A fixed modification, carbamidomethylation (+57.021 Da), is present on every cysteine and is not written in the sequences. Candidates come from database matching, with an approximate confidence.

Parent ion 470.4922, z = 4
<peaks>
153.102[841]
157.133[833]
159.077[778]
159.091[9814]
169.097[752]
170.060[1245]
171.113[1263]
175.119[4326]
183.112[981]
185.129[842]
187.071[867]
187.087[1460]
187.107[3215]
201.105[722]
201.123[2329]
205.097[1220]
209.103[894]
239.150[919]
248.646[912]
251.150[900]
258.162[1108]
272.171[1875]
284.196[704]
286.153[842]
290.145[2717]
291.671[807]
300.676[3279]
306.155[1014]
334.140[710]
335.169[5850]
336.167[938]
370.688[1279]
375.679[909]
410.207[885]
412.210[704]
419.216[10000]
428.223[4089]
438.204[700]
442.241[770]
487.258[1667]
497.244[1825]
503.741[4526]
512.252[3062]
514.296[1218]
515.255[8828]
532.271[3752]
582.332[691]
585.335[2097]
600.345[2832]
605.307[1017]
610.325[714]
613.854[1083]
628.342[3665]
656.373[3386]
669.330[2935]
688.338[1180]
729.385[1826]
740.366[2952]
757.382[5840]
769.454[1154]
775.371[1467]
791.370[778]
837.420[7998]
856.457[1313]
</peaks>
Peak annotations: 175.119 -> y(1)+ +R | 290.145 -> y(2)+ +D | 532.271 -> y(4)+ +LE | 669.330 -> y(5)+ +H | 335.169 -> y(5)++ | 740.366 -> y(6)+ +A | 370.688 -> y(6)++ | 837.420 -> y(7)+ +P | 419.216 -> y(7)++ | 512.252 -> y(8)++ +W | 428.223 -> b(4)+ | 515.255 -> b(5)+ +S | 628.342 -> b(6)+ +L | 757.382 -> b(7)+ +E | 856.457 -> b(8)+ +V | 503.741 -> y(8)-NH3++ | 775.371 -> y(13)-NH3++ | 239.150 -> b(2)-NH3+ | 497.244 -> b(5)-H2O+ | 610.325 -> b(6)-H2O+ | 487.258 -> a(5)+ | 600.345 -> a(6)+ | 729.385 -> a(7)+ | 169.097 -> internal PA | 183.112 -> internal SL-H2O | 201.123 -> internal SL | 209.103 -> internal AH | 251.150 -> internal HL | 258.162 -> internal VW-CO | 286.153 -> internal VW | 306.155 -> internal PAH | 159.091 -> Imm-W
Rank 1: VRGDSLEVWPAHLEDR
ID confidence: high
Runners-up: n/a
Monoisotopic mass: 1877.9384 Da
Share of listed intensity explained: 72%
Backbone bonds with an ion: 11 of 15
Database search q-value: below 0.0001
From protein: UvrABC system protein B (uvrB, Q5LVZ9)
Protein positions: 222-237
Neutral mass: 1877.940 Da
Residues the ladder does not order: V1-D4, L13-E14

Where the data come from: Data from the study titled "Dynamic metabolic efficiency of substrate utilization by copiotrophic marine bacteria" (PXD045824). The study covers Alteromonas macleodii and Ruegeria pomeroyi DSS-3. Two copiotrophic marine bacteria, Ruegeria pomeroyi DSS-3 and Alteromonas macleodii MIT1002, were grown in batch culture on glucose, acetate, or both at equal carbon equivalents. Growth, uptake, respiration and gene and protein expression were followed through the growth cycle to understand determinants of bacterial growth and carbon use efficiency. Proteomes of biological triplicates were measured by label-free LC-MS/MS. Experimental condition: strain: DSS-3; material: cells; medium: acetate. The digestion used trypsin. The spectra were recorded on Orbitrap Fusion.